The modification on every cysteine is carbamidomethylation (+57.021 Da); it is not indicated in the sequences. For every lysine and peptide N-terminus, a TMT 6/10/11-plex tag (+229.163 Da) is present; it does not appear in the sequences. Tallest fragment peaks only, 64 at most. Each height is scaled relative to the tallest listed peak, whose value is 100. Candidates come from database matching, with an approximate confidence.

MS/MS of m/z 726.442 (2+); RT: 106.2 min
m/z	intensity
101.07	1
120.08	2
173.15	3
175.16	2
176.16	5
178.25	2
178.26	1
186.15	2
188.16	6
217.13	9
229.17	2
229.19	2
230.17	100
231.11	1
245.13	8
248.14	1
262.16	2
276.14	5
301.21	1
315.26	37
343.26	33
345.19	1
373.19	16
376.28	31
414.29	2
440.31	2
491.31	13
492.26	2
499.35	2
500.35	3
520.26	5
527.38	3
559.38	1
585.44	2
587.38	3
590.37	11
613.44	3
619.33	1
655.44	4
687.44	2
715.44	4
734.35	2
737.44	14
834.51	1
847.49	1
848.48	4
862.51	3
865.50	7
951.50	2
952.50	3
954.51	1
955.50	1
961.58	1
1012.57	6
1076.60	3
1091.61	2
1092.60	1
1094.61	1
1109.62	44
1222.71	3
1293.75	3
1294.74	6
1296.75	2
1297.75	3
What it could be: {"IPFQFVDK": 0.99}
PTMs: only the fixed ones
Explained intensity: 83%
Bond coverage: 7 of 7
Source protein: RNA methyltransferase, TrmH family, group 3 (Dhaf_0401, B8G1U5)
Order not shown by the fragments: none
Matched peaks: 101.07: imm. Q, 120.08: imm. F, 217.13: internal PF-CO, 230.17: whole tag, 245.13: internal PF, 248.14: internal FQ-CO, 276.14: internal FQ, 315.26: a1, 343.26: b1, 373.19: internal PFQ, 376.28: y1, 440.31: b2, 491.31: y2, 520.26: internal PFQF, 559.38: a3, 587.38: b3, 590.37: y3, 619.33: internal PFQFV, 687.44: a4, 715.44: b4, 734.35: internal PFQFVD, 737.44: y4, 834.51: a5, 847.49: y5-H2O, 848.48: y5-NH3, 862.51: b5, 865.50: y5, 961.58: b6, 1012.57: y6, 1076.60: b7, 1091.61: y7-H2O, 1092.60: y7-NH3, 1109.62: y7

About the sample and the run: Source organism: Desulfitobacterium hafniense DCB-2. Conditions of this sample: strain: DCB-2; material: cells; extract: OFF-Gel peptide fraction; fraction: 07. Protein digestion was performed with trypsin. Acquisition details: instrument Orbitrap Fusion Lumos, fragmentation HCD.